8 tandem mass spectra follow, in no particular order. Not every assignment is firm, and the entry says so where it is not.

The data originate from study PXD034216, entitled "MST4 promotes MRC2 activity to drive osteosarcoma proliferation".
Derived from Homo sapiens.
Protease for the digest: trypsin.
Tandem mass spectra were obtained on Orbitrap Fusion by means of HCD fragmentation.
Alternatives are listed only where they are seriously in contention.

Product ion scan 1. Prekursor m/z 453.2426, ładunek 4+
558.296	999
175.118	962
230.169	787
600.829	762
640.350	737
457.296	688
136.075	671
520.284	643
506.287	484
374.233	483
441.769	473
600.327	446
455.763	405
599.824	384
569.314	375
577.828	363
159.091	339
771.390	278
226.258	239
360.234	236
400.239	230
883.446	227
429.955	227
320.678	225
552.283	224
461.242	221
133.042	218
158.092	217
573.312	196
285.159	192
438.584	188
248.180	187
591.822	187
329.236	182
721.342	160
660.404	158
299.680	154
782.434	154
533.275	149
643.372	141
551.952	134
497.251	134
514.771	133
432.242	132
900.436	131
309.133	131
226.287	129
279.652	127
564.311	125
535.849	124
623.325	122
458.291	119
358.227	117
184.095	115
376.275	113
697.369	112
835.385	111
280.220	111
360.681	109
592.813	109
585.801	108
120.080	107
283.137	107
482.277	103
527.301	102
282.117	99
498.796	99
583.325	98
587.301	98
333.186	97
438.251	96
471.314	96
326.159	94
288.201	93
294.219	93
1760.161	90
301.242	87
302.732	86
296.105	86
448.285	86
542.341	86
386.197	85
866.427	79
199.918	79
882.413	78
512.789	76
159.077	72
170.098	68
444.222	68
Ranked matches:
* (+229.16)-K(+229.16)C(+57.02)YEMASH(+57.02)LR	high, 90%
Chemical formula: C72[13C]8H130N20[15N]2O21S2
Monoisotopic mass: 1808.9431 Da
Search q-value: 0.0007
Residues whose order the peaks leave open: none
Fragment assignments: 133.042 is imm C(cam) | 136.075 is imm Y | 158.092 is y(1)-NH3 | 175.118 is y(1) | 230.169 is intact tag | 285.159 is y(4)^2 | 288.201 is y(2) | 294.219 is b(1)^2 | 320.678 is y(5)^2 | 374.233 is b(2)^2 | 386.197 is y(6)^2 | 455.763 is b(3)^2 | 482.277 is y(3) | 520.284 is b(4)^2 | 552.283 is y(4)-NH3 | 569.314 is y(4) | 585.801 is b(5)^2 | 623.325 is y(5)-NH3 | 640.350 is y(5) | 771.390 is y(6) | 882.413 is y(7)-H2O | 900.436 is y(7)

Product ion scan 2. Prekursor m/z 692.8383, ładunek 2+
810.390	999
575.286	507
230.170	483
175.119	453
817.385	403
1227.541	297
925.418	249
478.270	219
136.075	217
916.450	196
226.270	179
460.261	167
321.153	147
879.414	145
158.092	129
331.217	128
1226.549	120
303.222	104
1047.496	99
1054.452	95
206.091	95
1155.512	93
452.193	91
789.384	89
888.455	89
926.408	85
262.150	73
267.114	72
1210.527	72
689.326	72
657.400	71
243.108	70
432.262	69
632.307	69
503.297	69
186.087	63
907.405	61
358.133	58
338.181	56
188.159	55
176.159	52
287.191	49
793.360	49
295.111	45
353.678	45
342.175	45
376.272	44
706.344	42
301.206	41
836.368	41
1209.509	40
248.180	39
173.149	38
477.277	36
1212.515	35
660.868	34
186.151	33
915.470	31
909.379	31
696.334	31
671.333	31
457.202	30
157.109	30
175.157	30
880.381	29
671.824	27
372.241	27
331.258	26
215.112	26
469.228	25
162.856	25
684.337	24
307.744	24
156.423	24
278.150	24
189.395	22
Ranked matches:
* (+229.16)-TEN(+0.98)GGQVMYR	very high, 99%
Chemical formula: C55[13C]4H94N15[15N]O20S
Monoisotopic mass: 1383.6656 Da
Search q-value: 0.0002
Residues whose order the peaks leave open: none
Fragment assignments: 136.075 is imm Y | 157.109 is y(1)-H2O | 158.092 is y(1)-NH3 | 175.119 is y(1) | 186.087 is internal GQ | 230.170 is intact tag | 243.108 is internal GGQ | 267.114 is internal MY-CO | 295.111 is internal MY | 303.222 is a(1) | 321.153 is y(2)-NH3 | 331.217 is b(1) | 338.181 is y(2) | 342.175 is internal GGQV | 358.133 is internal N(+0.98)GGQ | 432.262 is a(2) | 452.193 is y(3)-NH3 | 460.261 is b(2) | 575.286 is b(3) | 632.307 is b(4) | 689.326 is b(5) | 793.360 is y(7)-NH3 | 810.390 is y(7) | 817.385 is b(6) | 888.455 is a(7) | 916.450 is b(7) | 925.418 is y(8) | 1047.496 is b(8) | 1054.452 is y(9)

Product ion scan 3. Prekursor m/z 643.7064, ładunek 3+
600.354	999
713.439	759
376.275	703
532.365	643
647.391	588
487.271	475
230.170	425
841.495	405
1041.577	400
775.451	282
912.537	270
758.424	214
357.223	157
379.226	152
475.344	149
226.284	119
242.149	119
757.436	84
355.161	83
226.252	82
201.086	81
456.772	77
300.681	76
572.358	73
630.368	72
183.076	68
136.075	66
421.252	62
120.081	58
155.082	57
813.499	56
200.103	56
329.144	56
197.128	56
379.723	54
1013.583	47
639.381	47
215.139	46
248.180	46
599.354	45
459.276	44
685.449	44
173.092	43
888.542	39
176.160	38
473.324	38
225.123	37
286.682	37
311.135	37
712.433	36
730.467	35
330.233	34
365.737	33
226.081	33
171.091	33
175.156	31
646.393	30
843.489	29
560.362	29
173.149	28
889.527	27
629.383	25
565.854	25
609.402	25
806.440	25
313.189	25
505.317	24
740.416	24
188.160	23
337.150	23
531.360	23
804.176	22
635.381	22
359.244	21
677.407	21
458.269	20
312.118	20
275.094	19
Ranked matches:
* (+229.16)-QELIQAEIQN(+0.98)GVK(+229.16)	very high, 99%
Chemical formula: C79[13C]8H147N19[15N]2O27
Monoisotopic mass: 1928.0984 Da
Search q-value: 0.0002
Residues whose order the peaks leave open: Q1-E2
Fragment assignments: 173.092 is internal AE-CO | 183.076 is internal AE-H2O | 200.103 is internal QA | 201.086 is internal AE | 230.170 is intact tag | 242.149 is internal IQ | 311.135 is internal QAE-H2O | 313.189 is internal IQA | 329.144 is internal QAE | 330.233 is a(1) | 376.275 is y(1) | 459.276 is a(2) | 475.344 is y(2) | 487.271 is b(2) | 532.365 is y(3) | 572.358 is a(3) | 600.354 is b(3) | 629.383 is y(4)-H2O | 630.368 is y(4)-NH3 | 647.391 is y(4) | 685.449 is a(4) | 713.439 is b(4) | 758.424 is y(5)-NH3 | 775.451 is y(5) | 813.499 is a(5) | 841.495 is b(5) | 888.542 is y(6) | 912.537 is b(6) | 1013.583 is a(7) | 1041.577 is b(7)

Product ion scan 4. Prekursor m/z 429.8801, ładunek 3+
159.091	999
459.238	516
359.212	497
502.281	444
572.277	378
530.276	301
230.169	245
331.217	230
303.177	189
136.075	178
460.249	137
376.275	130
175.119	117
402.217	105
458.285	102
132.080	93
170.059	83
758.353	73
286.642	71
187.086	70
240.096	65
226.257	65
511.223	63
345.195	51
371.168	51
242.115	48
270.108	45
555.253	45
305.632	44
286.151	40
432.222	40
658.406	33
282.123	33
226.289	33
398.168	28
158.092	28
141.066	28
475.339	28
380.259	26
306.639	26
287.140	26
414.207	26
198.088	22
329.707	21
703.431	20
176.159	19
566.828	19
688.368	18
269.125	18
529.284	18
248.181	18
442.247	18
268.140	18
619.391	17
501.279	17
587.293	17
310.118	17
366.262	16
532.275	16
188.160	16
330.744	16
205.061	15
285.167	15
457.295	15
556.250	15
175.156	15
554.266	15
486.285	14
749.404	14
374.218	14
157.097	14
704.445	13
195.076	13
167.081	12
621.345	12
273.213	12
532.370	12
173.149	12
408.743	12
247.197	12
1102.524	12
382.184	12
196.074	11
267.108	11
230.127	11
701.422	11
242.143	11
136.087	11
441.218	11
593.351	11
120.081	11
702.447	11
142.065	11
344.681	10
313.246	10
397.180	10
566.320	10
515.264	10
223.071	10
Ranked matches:
* (+229.16)-DGGAWGT(-18.01)EQR	low, 55%
* (+229.16)-DGGAWGTE(-18.01)QR	very low, 35%
The site of the modification is ambiguous.
Fragment assignments for the leading candidate: 141.066 is internal GT(-18.01) | 158.092 is y(1)-NH3 | 159.091 is imm W | 175.119 is y(1) | 230.169 is intact tag | 270.108 is internal GT(-18.01)E | 285.167 is y(2)-H2O | 286.151 is y(2)-NH3 | 286.642 is y(5)^2 | 303.177 is y(2) | 345.195 is b(1) | 371.168 is y(6)-NH3^2 | 374.218 is a(2) | 398.168 is internal GT(-18.01)EQ | 402.217 is b(2) | 414.207 is y(3)-H2O | 432.222 is y(3) | 459.238 is b(3) | 502.281 is a(4) | 530.276 is b(4) | 554.266 is y(5)-H2O | 555.253 is y(5)-NH3 | 572.277 is y(5) | 758.353 is y(6)

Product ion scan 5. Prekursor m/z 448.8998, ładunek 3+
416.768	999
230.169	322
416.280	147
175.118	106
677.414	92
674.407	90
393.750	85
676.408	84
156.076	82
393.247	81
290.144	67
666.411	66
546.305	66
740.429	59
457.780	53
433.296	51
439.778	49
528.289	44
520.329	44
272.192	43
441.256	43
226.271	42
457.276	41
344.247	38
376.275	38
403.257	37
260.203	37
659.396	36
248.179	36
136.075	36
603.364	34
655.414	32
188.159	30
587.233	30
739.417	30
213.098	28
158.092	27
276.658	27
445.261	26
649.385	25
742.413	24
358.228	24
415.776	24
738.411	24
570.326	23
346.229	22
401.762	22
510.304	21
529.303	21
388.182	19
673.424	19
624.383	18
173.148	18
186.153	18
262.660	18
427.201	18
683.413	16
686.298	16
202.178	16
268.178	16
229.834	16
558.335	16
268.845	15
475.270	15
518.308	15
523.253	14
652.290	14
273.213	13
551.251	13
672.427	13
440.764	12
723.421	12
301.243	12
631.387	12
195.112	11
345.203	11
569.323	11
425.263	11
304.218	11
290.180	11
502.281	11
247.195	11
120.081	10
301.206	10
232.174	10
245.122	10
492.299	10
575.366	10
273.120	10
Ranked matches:
* (+229.16)-QSTIVC(+57.02)HN(+0.98)R	high, 90%
Chemical formula: C52[13C]4H94N17[15N]O18S
Monoisotopic mass: 1343.6819 Da
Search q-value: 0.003
Residues whose order the peaks leave open: none
Fragment assignments: 158.092 is y(1)-NH3 | 175.118 is y(1) | 230.169 is intact tag | 273.120 is y(2)-NH3 | 290.144 is y(2) | 358.228 is b(1) | 427.201 is y(3) | 445.261 is b(2) | 518.308 is a(3) | 546.305 is b(3) | 587.233 is y(4) | 659.396 is b(4) | 686.298 is y(5)

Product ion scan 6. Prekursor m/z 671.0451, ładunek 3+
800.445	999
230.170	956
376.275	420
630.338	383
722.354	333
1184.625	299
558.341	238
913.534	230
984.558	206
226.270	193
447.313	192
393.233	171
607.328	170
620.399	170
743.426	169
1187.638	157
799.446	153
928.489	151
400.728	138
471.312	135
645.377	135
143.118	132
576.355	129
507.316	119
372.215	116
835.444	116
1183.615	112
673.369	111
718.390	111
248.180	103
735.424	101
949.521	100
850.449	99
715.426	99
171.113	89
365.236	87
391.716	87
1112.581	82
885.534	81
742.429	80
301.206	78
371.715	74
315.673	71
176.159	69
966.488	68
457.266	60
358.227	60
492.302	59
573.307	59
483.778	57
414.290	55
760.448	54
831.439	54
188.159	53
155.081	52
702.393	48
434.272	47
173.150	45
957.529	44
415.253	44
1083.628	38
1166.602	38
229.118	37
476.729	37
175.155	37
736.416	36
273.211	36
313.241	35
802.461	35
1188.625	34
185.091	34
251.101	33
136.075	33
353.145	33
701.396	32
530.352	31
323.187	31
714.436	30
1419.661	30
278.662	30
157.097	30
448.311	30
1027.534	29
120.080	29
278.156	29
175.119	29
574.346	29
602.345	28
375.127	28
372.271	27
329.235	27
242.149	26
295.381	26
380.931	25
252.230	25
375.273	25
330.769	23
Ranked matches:
* (+229.16)-GAGTGGLGLAVEGPS(-18.01)EAK(+229.16)	high, 90%
Chemical formula: C82[13C]8H149N21[15N]2O28
Monoisotopic mass: 2010.1151 Da
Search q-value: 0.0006
Residues whose order the peaks leave open: G1-A2, T4-G6
Fragment assignments: 230.170 is intact tag | 242.149 is internal GLA | 323.187 is y(4)^2 | 353.145 is internal EGPS(-18.01) | 358.227 is b(2) | 371.715 is y(5)^2 | 376.275 is y(1) | 391.716 is y(6)-NH3^2 | 415.253 is b(3) | 447.313 is y(2) | 558.341 is y(3)-H2O | 576.355 is y(3) | 602.345 is a(6) | 630.338 is b(6) | 645.377 is y(4) | 715.426 is a(7) | 742.429 is y(5) | 743.426 is b(7) | 799.446 is y(6) | 800.445 is b(8) | 885.534 is a(9) | 913.534 is b(9) | 928.489 is y(7) | 984.558 is b(10) | 1083.628 is b(11)

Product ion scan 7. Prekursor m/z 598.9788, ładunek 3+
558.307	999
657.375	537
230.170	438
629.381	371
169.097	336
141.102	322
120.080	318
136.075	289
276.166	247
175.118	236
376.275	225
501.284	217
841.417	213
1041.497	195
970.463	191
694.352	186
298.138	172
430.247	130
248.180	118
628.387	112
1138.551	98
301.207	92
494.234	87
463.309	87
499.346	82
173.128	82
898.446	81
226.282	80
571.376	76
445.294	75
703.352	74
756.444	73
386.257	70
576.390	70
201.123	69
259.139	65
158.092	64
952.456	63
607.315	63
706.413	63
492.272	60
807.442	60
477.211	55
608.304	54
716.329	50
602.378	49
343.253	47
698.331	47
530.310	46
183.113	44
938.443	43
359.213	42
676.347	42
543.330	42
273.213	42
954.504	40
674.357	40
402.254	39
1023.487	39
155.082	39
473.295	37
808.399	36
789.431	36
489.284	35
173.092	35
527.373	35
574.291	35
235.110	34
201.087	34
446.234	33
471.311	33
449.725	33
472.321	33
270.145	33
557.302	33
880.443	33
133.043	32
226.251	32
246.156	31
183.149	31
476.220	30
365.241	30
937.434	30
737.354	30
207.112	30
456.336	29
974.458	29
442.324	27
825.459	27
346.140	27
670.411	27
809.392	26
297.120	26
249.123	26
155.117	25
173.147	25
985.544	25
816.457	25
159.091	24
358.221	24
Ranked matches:
* (+229.16)-AEAGVPAEFSIW(+31.99)TR	high, 90%
Chemical formula: C78[13C]4H124N19[15N]O25
Monoisotopic mass: 1793.9151 Da
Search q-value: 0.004
Residues whose order the peaks leave open: none
Fragment assignments: 120.080 is imm F | 141.102 is internal PA-CO | 158.092 is y(1)-NH3 | 159.091 is imm W | 169.097 is internal PA | 173.092 is internal EA-CO | 173.128 is internal SI-CO | 175.118 is y(1) | 183.113 is internal SI-H2O | 201.087 is internal EA | 201.123 is internal SI | 230.170 is intact tag | 259.139 is y(2)-NH3 | 273.213 is a(1) | 276.166 is y(2) | 298.138 is internal PAE | 301.207 is b(1) | 402.254 is a(2) | 430.247 is b(2) | 473.295 is a(3) | 476.220 is y(3)-H2O | 477.211 is y(3)-NH3 | 494.234 is y(3) | 501.284 is b(3) | 530.310 is a(4) | 558.307 is b(4) | 607.315 is y(4) | 629.381 is a(5) | 657.375 is b(5) | 676.347 is y(5)-H2O | 694.352 is y(5) | 825.459 is b(7) | 841.417 is y(6) | 952.456 is y(7)-H2O | 954.504 is b(8) | 970.463 is y(7) | 1023.487 is y(8)-H2O | 1041.497 is y(8) | 1138.551 is y(9)

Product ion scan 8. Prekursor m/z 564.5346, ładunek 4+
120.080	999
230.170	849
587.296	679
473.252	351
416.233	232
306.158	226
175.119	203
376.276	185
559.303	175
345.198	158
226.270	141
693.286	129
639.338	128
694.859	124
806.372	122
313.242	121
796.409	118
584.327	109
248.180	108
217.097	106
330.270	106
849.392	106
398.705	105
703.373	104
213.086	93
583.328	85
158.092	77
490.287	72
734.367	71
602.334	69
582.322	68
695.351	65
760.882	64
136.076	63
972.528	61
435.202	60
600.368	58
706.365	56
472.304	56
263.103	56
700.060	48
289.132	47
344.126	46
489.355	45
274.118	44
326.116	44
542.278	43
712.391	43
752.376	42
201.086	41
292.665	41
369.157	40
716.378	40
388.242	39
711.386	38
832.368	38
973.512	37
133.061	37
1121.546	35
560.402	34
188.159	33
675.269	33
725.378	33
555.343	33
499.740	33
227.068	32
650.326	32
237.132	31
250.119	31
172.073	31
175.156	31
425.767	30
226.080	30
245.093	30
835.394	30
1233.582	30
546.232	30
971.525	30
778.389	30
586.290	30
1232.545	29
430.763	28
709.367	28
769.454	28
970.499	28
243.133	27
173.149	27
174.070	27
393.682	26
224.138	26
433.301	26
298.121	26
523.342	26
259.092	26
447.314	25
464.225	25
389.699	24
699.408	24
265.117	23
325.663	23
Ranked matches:
* (+229.16)-DAGNFDQNK(+229.16)LEEEMR with an M+1 precursor	very high, 99%
Chemical formula: C89[13C]8H154N24[15N]2O33S
Monoisotopic mass: 2253.1101 Da
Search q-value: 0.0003
Residues whose order the peaks leave open: none
Fragment assignments: 120.080 is imm F | 158.092 is y(1)-NH3 | 172.073 is internal GN | 175.119 is y(1) | 230.170 is intact tag | 243.133 is internal LE | 259.092 is internal EE | 263.103 is internal FD | 289.132 is y(2)-NH3 | 306.158 is y(2) | 345.198 is b(1) | 388.242 is a(2) | 416.233 is b(2) | 435.202 is y(3) | 472.304 is internal NK(+229.16) | 473.252 is b(3) | 546.232 is y(4)-H2O | 559.303 is a(4) | 582.322 is y(7)^2 | 587.296 is b(4) | 600.368 is internal QNK(+229.16) | 639.338 is y(8)^2 | 675.269 is y(5)-H2O | 693.286 is y(5) | 694.859 is y(9)-NH3^2 | 703.373 is y(9)^2 | 734.367 is b(5) | 752.376 is y(10)-NH3^2 | 760.882 is y(10)^2 | 806.372 is y(6) | 832.368 is b(6)-NH3 | 849.392 is b(6)